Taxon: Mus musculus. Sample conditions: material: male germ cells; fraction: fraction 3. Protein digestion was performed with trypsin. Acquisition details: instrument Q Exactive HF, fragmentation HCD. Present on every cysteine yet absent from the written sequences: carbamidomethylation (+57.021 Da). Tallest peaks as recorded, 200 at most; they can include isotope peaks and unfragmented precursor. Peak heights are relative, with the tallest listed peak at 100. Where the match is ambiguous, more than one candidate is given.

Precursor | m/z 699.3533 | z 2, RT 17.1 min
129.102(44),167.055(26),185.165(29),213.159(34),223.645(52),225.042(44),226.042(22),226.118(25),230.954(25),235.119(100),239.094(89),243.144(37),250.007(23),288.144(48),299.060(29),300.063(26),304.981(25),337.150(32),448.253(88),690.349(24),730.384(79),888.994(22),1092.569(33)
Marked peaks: 129.102 (y1-H2O), 235.119 (b2), 288.144 (b3-H2O), 448.253 (y4), 690.349 (p-H2O++), 730.384 (y7), 1092.569 (y10)
Peptide candidates:
#1 HPAPHQPGQPGFK, 90%
Modifications: none
Molecular formula: C64H92N20O16
Monoisotopic mass: 1396.7000 Da
Mass error: -5.7 ppm
Matched intensity: 43%
Taxon: Mus musculus